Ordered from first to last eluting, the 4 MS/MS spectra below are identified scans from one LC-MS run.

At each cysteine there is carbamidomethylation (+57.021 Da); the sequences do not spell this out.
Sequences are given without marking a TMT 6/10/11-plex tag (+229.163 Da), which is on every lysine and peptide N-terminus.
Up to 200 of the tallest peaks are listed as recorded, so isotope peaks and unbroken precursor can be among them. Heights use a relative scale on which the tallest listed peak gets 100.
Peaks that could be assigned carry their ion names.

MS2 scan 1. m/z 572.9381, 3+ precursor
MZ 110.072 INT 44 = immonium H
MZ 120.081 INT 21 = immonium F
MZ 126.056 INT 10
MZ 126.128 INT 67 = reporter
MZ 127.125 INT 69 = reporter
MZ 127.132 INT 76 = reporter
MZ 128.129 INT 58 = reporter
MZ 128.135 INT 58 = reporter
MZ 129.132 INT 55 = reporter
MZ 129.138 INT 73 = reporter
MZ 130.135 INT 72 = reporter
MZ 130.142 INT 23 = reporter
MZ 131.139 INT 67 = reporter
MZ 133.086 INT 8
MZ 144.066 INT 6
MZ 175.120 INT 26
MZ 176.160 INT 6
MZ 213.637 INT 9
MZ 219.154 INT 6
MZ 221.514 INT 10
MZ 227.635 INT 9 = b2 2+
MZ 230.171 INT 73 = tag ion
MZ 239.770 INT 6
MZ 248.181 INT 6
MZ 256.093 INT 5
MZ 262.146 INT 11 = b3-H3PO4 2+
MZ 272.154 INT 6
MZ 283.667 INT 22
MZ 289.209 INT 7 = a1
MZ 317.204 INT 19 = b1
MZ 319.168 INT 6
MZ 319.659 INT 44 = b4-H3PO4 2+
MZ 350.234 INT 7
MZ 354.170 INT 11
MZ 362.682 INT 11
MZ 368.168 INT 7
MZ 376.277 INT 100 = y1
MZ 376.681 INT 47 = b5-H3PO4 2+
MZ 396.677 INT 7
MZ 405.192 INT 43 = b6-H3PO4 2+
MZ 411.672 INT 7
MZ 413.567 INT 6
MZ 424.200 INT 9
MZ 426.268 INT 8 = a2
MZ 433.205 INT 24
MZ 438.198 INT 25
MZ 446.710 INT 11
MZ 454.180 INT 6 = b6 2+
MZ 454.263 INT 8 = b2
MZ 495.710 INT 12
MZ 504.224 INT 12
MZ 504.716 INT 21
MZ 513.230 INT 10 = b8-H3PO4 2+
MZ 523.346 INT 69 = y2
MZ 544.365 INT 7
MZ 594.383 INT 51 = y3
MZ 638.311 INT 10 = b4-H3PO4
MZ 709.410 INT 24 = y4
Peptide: SHS(ph)DNGTDAFK
Assignment confidence: secure
Intensity explained: 80% | Bonds covered: 7 of 10 | Neutral mass: 1715.792 Da | Residues whose order the peaks leave open: S3-G6

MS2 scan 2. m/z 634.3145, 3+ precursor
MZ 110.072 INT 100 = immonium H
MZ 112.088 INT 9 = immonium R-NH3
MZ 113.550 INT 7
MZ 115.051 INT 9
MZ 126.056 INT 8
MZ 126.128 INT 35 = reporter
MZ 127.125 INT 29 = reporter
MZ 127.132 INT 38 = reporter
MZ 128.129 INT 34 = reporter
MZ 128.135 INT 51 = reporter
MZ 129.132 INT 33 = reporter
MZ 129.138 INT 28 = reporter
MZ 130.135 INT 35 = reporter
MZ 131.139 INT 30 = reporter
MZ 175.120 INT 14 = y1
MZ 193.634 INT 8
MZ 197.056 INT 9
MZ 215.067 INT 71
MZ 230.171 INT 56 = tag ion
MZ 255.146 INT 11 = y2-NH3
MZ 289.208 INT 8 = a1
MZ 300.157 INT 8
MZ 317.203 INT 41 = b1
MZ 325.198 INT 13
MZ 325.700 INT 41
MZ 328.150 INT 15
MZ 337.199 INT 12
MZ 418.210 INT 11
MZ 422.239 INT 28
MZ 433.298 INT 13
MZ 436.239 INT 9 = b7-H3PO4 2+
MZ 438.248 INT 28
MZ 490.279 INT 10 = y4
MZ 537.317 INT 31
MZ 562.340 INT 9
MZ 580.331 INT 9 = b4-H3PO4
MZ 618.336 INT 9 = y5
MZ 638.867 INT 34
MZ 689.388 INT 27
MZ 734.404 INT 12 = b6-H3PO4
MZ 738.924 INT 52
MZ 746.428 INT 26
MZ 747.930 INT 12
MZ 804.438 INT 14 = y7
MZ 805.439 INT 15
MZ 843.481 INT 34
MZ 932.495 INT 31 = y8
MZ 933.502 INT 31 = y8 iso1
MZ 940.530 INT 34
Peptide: SPPS(ph)PGHQSVQAFPR
Assignment confidence: secure
Intensity explained: 55% | Bonds covered: 6 of 14 | Neutral mass: 1899.922 Da | Residues whose order the peaks leave open: P2-H7, S9-V10, A12-P14

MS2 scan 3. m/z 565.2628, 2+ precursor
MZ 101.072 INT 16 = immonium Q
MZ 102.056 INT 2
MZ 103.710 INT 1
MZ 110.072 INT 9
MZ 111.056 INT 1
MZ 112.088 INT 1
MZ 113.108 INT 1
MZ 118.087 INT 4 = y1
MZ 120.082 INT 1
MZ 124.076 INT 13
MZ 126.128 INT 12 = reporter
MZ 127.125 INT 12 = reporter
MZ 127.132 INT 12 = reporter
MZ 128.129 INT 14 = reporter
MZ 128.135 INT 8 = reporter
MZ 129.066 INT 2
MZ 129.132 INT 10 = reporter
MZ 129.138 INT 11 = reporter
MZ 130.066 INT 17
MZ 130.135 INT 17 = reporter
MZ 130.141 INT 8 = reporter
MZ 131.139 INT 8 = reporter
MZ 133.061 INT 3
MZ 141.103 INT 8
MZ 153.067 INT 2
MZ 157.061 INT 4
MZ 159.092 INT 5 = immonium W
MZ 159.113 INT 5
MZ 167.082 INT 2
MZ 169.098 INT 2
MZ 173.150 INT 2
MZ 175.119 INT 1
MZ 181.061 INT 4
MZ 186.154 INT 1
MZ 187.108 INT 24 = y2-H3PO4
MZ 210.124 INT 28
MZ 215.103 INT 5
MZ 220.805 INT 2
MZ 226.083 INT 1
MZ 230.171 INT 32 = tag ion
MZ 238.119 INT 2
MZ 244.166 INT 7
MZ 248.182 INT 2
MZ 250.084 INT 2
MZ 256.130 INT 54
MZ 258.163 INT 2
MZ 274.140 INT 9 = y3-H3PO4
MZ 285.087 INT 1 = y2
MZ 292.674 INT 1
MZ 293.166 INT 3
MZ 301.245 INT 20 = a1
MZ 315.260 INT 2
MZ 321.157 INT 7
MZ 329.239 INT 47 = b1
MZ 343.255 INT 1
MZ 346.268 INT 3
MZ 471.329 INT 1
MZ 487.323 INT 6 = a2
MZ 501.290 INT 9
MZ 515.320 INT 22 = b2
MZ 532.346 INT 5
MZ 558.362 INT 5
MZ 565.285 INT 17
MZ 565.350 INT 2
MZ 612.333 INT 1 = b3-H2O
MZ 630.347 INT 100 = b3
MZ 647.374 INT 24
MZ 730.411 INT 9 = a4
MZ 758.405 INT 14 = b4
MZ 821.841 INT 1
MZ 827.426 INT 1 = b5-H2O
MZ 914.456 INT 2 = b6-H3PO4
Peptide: VWDQSS(ph)V
Assignment confidence: probable
Also possible: VWDQS(ph)SV (outside chance)
The peaks do not settle the modification site.
Intensity explained: 61% | Bonds covered: 6 of 6 | Neutral mass: 1128.511 Da | Residues whose order the peaks leave open: none

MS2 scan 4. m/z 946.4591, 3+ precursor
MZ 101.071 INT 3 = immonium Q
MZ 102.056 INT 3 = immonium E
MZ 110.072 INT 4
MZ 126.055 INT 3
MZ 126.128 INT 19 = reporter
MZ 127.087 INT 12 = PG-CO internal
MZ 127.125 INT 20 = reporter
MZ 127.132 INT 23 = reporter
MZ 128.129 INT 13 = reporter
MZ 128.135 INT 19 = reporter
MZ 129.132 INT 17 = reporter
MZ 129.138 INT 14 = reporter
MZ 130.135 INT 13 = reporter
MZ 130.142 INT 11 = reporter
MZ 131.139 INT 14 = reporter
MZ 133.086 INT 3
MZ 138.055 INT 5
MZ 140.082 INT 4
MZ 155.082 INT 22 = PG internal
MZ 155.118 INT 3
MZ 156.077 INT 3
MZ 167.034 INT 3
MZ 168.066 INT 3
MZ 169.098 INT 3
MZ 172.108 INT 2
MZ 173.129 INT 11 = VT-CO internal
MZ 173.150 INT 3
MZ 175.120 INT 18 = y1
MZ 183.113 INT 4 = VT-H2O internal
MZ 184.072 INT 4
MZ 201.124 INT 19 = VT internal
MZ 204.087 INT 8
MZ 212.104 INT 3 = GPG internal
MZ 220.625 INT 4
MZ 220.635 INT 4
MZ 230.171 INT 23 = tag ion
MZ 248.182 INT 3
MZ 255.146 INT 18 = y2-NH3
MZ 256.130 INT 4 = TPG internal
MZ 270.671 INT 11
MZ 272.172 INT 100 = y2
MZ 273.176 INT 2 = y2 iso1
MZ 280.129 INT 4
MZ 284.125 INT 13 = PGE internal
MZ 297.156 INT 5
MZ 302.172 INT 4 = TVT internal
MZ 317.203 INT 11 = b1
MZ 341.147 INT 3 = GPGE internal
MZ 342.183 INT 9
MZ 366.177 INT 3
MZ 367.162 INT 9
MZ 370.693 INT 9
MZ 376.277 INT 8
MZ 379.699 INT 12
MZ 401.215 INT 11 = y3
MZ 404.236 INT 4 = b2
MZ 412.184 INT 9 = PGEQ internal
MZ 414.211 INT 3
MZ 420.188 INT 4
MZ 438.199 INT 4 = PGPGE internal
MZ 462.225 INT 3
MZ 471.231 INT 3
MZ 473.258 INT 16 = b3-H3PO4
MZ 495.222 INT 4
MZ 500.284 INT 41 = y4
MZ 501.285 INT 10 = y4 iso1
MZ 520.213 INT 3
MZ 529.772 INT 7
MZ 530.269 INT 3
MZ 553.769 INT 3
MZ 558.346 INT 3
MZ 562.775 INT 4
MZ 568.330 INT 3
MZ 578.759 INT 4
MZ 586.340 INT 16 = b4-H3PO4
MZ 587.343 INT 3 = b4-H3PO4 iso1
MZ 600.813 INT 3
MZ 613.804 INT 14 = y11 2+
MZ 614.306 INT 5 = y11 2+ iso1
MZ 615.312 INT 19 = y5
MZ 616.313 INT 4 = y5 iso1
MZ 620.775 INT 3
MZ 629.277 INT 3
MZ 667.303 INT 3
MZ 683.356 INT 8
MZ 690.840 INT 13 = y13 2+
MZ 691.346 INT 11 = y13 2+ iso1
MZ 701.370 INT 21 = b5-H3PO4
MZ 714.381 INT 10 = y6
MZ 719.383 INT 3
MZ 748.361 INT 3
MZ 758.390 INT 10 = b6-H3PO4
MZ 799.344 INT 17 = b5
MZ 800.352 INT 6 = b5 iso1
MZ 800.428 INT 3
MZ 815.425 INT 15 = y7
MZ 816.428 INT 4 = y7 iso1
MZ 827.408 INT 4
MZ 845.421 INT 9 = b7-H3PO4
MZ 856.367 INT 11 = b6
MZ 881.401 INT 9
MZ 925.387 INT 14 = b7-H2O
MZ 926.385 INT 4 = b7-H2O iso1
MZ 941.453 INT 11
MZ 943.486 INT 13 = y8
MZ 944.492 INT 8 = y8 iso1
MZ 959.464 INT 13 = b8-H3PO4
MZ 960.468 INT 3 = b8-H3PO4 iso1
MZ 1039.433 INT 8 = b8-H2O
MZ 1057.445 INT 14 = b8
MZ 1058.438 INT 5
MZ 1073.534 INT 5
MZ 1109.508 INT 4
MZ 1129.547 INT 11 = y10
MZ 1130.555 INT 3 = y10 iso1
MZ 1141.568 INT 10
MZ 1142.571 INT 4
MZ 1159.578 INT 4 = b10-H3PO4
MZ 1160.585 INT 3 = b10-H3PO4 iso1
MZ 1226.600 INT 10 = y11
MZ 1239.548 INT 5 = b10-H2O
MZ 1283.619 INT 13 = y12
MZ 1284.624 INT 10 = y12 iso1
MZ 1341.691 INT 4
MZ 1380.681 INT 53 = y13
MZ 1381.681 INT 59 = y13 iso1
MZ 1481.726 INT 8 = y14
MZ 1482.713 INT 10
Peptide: SSS(ph)IDGSNVTVTPGPGEQTVDVEPR
Assignment confidence: probable
Intensity explained: 78% | Bonds covered: 18 of 24 | Neutral mass: 2836.355 Da | Residues whose order the peaks leave open: S3-D5, S7-N8, V9-V11, G16-E17

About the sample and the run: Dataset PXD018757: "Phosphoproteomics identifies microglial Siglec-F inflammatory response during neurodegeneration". Taxon: Mus musculus. Sample conditions: method: TMT labelled, phosphopeptide enrichment, LC-MS/MS. Digestion: trypsin. Fragmentation: HCD.